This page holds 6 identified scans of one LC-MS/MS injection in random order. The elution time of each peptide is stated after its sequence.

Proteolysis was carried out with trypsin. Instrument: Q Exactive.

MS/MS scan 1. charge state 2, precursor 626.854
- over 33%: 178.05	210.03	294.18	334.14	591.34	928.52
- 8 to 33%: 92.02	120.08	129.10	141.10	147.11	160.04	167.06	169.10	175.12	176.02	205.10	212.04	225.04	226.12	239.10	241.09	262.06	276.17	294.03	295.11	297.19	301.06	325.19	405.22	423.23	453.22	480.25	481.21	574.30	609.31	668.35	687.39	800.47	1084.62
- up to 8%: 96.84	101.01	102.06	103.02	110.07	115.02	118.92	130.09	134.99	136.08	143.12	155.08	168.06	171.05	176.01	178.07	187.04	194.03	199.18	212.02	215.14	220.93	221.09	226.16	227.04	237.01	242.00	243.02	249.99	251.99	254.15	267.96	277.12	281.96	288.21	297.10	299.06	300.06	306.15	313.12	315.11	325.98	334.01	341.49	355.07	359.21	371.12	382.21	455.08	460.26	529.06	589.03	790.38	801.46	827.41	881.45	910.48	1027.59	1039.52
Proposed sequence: APGVQILNTPSR (99%)
Annotation: a2 at 141.10 | b2 at 169.10 | y1 at 175.12 | b3 at 226.12 | a4 at 297.19 | b4 at 325.19 | y3 at 359.21 | y4 at 460.26 | y5 at 574.30 | y11^2+ at 591.34 | y6 at 687.39 | y7 at 800.47 | y8 at 928.52 | y9 at 1027.59 | y10 at 1084.62
RT (min): 64.0

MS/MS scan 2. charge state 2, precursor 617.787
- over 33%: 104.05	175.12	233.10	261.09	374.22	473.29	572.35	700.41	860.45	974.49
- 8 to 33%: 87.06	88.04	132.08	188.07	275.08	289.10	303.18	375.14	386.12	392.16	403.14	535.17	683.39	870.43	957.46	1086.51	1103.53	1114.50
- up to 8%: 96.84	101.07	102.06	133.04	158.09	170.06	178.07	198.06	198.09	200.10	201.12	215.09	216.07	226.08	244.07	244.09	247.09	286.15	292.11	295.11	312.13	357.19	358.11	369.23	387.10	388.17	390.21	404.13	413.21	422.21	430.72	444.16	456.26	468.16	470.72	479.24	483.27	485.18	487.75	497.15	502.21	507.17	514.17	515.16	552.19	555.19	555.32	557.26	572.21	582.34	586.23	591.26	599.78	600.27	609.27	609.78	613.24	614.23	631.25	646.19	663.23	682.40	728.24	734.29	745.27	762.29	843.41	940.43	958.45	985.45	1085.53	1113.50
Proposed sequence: MENC[+57.0215]QVVAQR (99%)
Annotation: N immonium at 87.06 | Q immonium at 101.07 | E immonium at 102.06 | M immonium at 104.05 | C(cam) immonium at 133.04 | y1-17 at 158.09 | y1 at 175.12 | AQ internal at 200.10 | EN-18 internal at 226.08 | a2 at 233.10 | EN internal at 244.09 | NC[+57.0215]-28 internal at 247.09 | b2 at 261.09 | NC[+57.0215] internal at 275.08 | y2-17 at 286.15 | C[+57.0215]Q internal at 289.10 | y2 at 303.18 | y3-17 at 357.19 | b3-17 at 358.11 | y3 at 374.22 | b3 at 375.14 | ENC[+57.0215]-18 internal at 386.12 | C[+57.0215]QV internal at 388.17 | NC[+57.0215]Q internal at 403.14 | ENC[+57.0215] internal at 404.13 | y7-17^2+ at 422.21 | y7^2+ at 430.72 | y4-17 at 456.26 | y4 at 473.29 | y8-17^2+ at 479.24 | y8^2+ at 487.75 | NC[+57.0215]QV internal at 502.21 | a4 at 507.17 | b4 at 535.17 | y5-17 at 555.32 | y5 at 572.35 | b5 at 663.23 | y6-17 at 683.39 | y6 at 700.41 | b6-17 at 745.27 | b6 at 762.29 | y7-17 at 843.41 | y7 at 860.45 | y8-17 at 957.46 | y8 at 974.49 | y9-18 at 1085.53 | y9-17 at 1086.51 | y9 at 1103.53
RT (min): 35.8

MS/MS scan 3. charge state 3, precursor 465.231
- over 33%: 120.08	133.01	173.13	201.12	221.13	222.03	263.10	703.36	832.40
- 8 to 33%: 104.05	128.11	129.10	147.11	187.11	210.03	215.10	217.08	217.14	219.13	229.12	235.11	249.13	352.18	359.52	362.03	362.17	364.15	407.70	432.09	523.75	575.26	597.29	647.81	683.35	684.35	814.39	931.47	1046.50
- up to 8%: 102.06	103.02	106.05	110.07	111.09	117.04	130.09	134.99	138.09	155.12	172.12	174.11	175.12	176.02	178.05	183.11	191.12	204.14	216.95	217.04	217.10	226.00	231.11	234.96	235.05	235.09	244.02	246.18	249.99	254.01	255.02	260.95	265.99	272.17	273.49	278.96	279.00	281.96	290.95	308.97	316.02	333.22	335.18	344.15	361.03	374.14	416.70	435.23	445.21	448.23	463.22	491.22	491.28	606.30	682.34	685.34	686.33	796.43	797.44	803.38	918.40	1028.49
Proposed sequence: VTFDVEPDRMGK (99%)
Annotation: E immonium at 102.06 | M immonium at 104.05 | F immonium at 120.08 | y1-18 at 129.10 | y1-17 at 130.09 | y1 at 147.11 | a2 at 173.13 | b2-18 at 183.11 | y2-17 at 187.11 | b2 at 201.12 | y2 at 204.14 | DV internal at 215.10 | TF-28 internal at 221.13 | VE internal at 229.12 | TF-18 internal at 231.11 | FD-28 internal at 235.11 | TF internal at 249.13 | FD internal at 263.10 | y3 at 335.18 | DVE internal at 344.15 | y6^2+ at 352.18 | FDV internal at 362.17 | TFD internal at 364.15 | y7-18^2+ at 407.70 | y7^2+ at 416.70 | a4 at 435.23 | b4-18 at 445.21 | b4 at 463.22 | FDVE internal at 491.22 | y4 at 491.28 | y9^2+ at 523.75 | y10^2+ at 597.29 | y5 at 606.30 | y11^2+ at 647.81 | y6-18 at 685.34 | y6-17 at 686.33 | y6 at 703.36 | y7-18 at 814.39 | y7 at 832.40 | y8 at 931.47 | y9-18 at 1028.49 | y9 at 1046.50
RT (min): 73.7

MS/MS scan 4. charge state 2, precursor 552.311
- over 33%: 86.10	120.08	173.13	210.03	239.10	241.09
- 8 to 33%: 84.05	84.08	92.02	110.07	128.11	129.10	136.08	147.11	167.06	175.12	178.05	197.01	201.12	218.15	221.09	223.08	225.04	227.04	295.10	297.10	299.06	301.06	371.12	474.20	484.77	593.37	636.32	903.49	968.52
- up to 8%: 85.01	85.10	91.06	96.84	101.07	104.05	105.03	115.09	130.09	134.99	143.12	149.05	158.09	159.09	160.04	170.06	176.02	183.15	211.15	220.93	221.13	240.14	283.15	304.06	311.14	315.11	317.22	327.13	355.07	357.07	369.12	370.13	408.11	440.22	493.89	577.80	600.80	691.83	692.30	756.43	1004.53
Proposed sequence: VTFYYLVAK (99%)
Annotation: K-17 immonium at 84.08 | L/I immonium at 86.10 | F immonium at 120.08 | y1-18 at 129.10 | y1-17 at 130.09 | Y immonium at 136.08 | y1 at 147.11 | a2 at 173.13 | b2 at 201.12 | y2 at 218.15 | y3 at 317.22 | FYY internal at 474.20 | y5 at 593.37 | y6 at 756.43 | y7 at 903.49 | y8 at 1004.53
RT (min): 93.9

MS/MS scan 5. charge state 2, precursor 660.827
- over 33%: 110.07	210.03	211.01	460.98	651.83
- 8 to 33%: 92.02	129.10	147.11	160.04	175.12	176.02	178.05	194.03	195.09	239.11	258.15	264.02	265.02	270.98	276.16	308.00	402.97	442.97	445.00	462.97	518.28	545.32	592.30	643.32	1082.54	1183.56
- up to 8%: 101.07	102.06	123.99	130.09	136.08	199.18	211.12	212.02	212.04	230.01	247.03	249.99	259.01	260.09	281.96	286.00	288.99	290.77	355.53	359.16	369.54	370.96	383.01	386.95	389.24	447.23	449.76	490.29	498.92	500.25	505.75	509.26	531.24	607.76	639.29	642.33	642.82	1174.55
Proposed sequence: HTGKDYETIEK (99%)
Annotation: E immonium at 102.06 | H immonium at 110.07 | y1-18 at 129.10 | y1-17 at 130.09 | Y immonium at 136.08 | y1 at 147.11 | a2 at 211.12 | b2 at 239.11 | y2-18 at 258.15 | y2 at 276.16 | y3 at 389.24 | y4 at 490.29 | y10^2+ at 592.30 | precursor-18^2+ at 651.83 | y9 at 1082.54 | b10 at 1174.55
RT (min): 60.2

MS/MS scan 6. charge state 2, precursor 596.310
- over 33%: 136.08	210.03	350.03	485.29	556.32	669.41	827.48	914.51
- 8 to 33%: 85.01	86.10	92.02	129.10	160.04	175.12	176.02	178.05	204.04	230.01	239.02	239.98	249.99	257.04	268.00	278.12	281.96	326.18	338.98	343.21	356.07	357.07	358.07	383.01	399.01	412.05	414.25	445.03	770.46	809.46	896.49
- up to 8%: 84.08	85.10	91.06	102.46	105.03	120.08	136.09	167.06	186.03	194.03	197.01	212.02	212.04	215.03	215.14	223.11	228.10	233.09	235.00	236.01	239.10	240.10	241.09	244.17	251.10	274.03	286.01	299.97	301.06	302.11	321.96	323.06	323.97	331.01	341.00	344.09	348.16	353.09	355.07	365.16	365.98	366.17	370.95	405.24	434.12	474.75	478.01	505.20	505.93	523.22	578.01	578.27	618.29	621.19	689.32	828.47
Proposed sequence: GGYSGTLAAAPAR (99%)
Annotation: L/I immonium at 86.10 | Y immonium at 136.08 | y1 at 175.12 | TL internal at 215.14 | YS-28 internal at 223.11 | YS-18 internal at 233.09 | YS internal at 251.10 | b3 at 278.12 | y3-17 at 326.18 | y3 at 343.21 | y9-18^2+ at 405.24 | y4 at 414.25 | y5 at 485.29 | b6-18 at 505.20 | b6 at 523.22 | y6 at 556.32 | b7-18 at 618.29 | y7 at 669.41 | b8-18 at 689.32 | y8 at 770.46 | y9-18 at 809.46 | y9 at 827.48 | y10-18 at 896.49 | y10 at 914.51
RT (min): 48.2